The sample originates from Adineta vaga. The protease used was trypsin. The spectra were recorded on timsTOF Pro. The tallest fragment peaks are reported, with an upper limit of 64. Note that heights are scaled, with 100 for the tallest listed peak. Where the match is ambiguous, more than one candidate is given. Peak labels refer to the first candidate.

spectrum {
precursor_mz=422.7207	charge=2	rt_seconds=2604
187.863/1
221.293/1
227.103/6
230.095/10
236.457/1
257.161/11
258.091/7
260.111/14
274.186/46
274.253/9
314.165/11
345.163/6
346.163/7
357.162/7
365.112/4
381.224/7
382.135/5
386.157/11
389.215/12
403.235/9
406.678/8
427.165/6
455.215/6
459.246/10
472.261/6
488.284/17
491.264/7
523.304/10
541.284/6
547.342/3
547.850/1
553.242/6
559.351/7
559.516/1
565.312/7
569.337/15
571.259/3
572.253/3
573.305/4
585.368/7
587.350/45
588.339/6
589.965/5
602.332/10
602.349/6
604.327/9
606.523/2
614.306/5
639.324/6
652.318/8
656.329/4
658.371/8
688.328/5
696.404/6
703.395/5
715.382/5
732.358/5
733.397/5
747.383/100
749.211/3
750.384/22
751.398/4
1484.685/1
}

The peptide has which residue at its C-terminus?
R, arginine.

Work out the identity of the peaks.
747.383  y6
274.186  y2
587.350  y5
488.284  y4
569.337  y5-H2O
389.215  y3
257.161  y2-NH3
230.095  a2
652.318  b6-H2O
258.091  b2
357.162  b3
553.242  b5-H2O
571.259  b5

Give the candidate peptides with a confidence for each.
{"PC(+57.02)VVDVR": "99%"}